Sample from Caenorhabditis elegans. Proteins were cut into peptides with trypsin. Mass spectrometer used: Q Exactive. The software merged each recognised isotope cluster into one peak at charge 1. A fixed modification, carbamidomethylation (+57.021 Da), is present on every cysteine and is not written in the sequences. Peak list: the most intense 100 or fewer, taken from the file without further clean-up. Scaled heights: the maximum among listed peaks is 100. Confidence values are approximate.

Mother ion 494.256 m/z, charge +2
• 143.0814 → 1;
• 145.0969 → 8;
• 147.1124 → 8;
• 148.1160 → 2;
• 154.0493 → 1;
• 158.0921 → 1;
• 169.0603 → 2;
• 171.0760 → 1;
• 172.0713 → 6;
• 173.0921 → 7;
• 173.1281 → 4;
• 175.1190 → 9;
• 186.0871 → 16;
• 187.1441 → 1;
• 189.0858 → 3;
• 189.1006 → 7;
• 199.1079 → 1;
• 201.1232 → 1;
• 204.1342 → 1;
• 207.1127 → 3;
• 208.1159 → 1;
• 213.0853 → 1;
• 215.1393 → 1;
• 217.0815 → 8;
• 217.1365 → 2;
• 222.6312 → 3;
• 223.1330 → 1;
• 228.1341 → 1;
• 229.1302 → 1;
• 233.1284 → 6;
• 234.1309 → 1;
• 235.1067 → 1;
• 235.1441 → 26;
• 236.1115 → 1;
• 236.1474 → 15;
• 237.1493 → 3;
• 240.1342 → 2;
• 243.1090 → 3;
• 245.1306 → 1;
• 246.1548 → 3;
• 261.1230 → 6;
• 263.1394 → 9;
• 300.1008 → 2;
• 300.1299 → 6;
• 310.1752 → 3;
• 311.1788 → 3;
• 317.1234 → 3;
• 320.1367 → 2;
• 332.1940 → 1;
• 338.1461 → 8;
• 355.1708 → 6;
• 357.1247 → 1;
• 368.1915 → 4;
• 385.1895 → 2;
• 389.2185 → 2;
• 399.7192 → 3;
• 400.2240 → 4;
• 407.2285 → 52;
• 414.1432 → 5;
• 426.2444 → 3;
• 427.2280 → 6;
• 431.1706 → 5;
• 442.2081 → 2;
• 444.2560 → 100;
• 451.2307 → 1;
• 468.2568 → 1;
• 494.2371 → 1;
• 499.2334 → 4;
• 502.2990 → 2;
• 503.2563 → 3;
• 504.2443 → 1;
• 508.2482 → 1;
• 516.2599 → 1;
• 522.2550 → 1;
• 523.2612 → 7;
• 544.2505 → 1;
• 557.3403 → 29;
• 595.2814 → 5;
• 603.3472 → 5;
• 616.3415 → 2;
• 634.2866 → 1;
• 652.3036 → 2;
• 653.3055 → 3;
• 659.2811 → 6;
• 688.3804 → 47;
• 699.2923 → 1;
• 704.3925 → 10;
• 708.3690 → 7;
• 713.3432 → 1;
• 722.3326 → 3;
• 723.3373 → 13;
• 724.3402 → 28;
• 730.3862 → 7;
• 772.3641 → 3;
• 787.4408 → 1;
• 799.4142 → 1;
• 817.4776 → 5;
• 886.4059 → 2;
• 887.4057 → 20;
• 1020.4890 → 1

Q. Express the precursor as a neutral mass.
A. 986.497 Da = 2 × (m/z − 1.00728).

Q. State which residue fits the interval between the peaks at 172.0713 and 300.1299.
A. The residue matching the gap of 128.0586 is glutamine (Q), residue mass 128.0586.

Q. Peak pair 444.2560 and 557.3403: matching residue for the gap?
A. The gap equals 113.0843 and corresponds to leucine or isoleucine (L/I), which has a residue mass of 113.0841.

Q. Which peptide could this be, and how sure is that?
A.
1. GGGQMIPTAR (0.99)

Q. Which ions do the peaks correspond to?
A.
- y1, 175.1190
- y2, 246.1548
- y4, 444.2560
- y5, 557.3403
- y6, 688.3804
- b3, 172.0713
- b4, 300.1299
- b5, 431.1706
- b6, 544.2505
- y1-NH3, 158.0921
- y2-NH3, 229.1302
- y4-H2O, 426.2444
- y4-NH3, 427.2280
- y7-NH3, 799.4142
- y7-H2O++, 399.7192
- b5-NH3, 414.1432
- b8-H2O, 724.3402
- a6, 516.2599
- internal TA-CO, 145.0969
- internal TA, 173.0921
- internal GQ, 186.0871
- internal PT, 199.1079
- internal MI-CO, 217.1365
- internal GGQ, 243.1090
- internal MI, 245.1306

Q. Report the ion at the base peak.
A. The peak at m/z 444.2560 is the ion y4, which here means the last 4 residues (PTAR), charge 1+.

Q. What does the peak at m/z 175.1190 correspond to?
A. The ion observed at m/z 175.1190 is y1. It represents the last residue (R), charge 1+.

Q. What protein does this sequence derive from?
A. Tr-type G domain-containing protein (eftu-2, Q23463), residues 808 to 817 (other genes whose proteins hold it: 1).

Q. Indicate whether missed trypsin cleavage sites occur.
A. None were missed.